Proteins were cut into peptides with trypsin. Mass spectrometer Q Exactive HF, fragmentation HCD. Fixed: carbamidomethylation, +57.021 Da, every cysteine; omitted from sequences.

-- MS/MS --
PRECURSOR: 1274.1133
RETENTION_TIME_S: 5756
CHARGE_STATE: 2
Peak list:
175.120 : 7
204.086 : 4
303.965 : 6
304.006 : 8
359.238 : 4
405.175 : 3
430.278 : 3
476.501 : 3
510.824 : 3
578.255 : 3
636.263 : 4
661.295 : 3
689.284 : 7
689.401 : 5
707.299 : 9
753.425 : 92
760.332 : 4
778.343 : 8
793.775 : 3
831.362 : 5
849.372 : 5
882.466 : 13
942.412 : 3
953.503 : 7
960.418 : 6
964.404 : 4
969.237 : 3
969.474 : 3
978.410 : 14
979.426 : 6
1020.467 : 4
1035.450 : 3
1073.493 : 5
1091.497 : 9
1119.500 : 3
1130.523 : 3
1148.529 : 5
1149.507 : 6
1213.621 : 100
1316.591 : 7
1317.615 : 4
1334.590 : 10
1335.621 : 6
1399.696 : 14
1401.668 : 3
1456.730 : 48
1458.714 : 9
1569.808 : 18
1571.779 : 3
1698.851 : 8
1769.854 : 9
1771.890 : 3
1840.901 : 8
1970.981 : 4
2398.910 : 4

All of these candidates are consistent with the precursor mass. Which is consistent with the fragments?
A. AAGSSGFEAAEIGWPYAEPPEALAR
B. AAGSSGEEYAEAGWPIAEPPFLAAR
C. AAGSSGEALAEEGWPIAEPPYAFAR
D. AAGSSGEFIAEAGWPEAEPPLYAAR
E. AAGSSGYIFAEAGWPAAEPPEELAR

Answer: A

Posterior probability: 0.99
Annotated peaks:
ion	m/z
y11+	1213.621
y7+	753.425
y13+	1456.730
y14+	1569.808
b11+	978.410
y12+	1399.696
y8+	882.466
b14+	1334.590
y16+	1769.854
b8+	707.299
b12+	1091.497
y15+	1698.851
y17+	1840.901
b9+	778.343
y9+	953.503
y1+	175.120
b8-H2O+	689.284
b14-H2O+	1316.591
b11-H2O+	960.418
b10-H2O+	831.362
b13+	1148.529
b10+	849.372
b12-H2O+	1073.493
y3+	359.238
b9-H2O+	760.332
b13-H2O+	1130.523
int(GFEA)	405.175
b7+	578.255
y4+	430.278